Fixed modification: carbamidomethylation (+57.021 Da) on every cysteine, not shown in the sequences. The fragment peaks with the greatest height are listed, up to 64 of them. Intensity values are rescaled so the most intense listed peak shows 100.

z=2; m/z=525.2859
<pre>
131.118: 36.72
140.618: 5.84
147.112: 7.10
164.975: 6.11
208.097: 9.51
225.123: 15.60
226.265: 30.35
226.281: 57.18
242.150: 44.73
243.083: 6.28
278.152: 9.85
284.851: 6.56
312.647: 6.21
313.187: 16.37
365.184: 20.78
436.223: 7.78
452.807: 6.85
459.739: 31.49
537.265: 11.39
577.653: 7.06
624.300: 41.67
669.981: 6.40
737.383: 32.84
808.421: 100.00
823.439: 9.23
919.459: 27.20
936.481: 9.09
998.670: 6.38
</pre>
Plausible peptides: {"IQALSTASMK": "high"}
Modifications: none
Calculated monoisotopic mass: 1048.5587 Da
Error: -1.4 ppm
Cleavages seen: 9 of 9
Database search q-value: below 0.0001
From protein: Uncharacterized protein (CHLRE_09g393200v5, A0A2K3DDD4)
Neutral mass: 1048.557 Da
Annotated peaks:
<pre>
131.118: 36.72 none
140.618: 5.84 none
147.112: 7.10 y1
164.975: 6.11 none
208.097: 9.51 none
225.123: 15.60 b2-17
226.265: 30.35 none
226.281: 57.18 none
242.150: 44.73 b2
243.083: 6.28 none
278.152: 9.85 y2
284.851: 6.56 none
312.647: 6.21 none
313.187: 16.37 b3
365.184: 20.78 y3
436.223: 7.78 y4
452.807: 6.85 none
459.739: 31.49 y9-18^2
537.265: 11.39 y5
577.653: 7.06 none
624.300: 41.67 y6
669.981: 6.40 none
737.383: 32.84 y7
808.421: 100.00 y8
823.439: 9.23 none
919.459: 27.20 y9-17
936.481: 9.09 y9
998.670: 6.38 none
</pre>

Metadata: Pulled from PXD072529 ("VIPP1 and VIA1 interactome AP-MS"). Species in the dataset: Synechocystis sp. PCC 6803 and Chlamydomonas reinhardtii. Conditions of this sample: extract: co-immunoprecipitation eluate, in-gel trypsin digest. Proteolytic enzyme: trypsin. Fragmented using HCD.